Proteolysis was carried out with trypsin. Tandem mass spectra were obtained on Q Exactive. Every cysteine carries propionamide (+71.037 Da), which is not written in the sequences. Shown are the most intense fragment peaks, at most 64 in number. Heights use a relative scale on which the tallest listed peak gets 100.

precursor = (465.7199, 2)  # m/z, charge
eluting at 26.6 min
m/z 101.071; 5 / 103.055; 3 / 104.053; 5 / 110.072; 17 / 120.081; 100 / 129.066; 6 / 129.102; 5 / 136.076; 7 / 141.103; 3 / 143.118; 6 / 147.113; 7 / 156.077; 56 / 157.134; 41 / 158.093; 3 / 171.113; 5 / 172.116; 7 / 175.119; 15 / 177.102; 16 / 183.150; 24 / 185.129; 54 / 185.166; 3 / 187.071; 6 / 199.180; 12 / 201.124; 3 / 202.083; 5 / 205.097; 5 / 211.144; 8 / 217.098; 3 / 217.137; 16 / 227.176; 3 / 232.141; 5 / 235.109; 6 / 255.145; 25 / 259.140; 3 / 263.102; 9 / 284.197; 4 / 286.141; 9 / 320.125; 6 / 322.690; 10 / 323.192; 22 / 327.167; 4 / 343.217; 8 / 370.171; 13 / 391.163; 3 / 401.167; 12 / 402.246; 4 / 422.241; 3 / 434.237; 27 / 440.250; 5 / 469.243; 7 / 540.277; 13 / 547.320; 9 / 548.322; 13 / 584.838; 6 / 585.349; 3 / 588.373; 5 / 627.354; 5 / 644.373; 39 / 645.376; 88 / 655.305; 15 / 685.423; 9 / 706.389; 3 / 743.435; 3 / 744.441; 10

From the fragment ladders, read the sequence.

Since the precursor at m/z 465.7199 has charge 2+, its neutral mass is 929.425 Da.

y ladder, starting at 19.018 for water plus a proton, read from the C-terminus:
y1 156.077: +137.059 = H
y2 255.145: +99.068 = V
y3 370.171: +115.026 = D
y4 469.243: +99.072 = V
y5 540.277: +71.034 = A
y6 655.305: +115.028 = D
Intact peptide (MH+) less the final y ion: 275.13 = a gap that may be F + Q, or K + M(+15.99) (this step gives no order)

b series (read from the N-terminus; start 1.007, a proton):
b? 129.066: +128.059 = a gap that may be Q, or A + G (this step gives no order)
b? 391.163: +262.097 = a gap that may be D + F, or M + M (this step gives no order)

Between the cleavages of b 129.066 and y 655.305, by the precursor mass: 147.07 = F

Partial sequence: <128.059>FDAVDVH.

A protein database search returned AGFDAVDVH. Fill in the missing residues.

AG weighs 128.059, for the gap of 128.059.
Whole peptide: calculated 929.424 Da, measured 929.425.

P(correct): 99%
Labelled peaks: a2 (101.07) | imm(H) (110.07) | imm(F) (120.08) | b2 (129.07) | y1 (156.08) | y2 (255.15) | internal-DAV (286.14) | internal-GFD (320.13) | y3 (370.17) | b4 (391.16) | internal-DAVD (401.17) | y4 (469.24) | y5 (540.28) | y6 (655.31)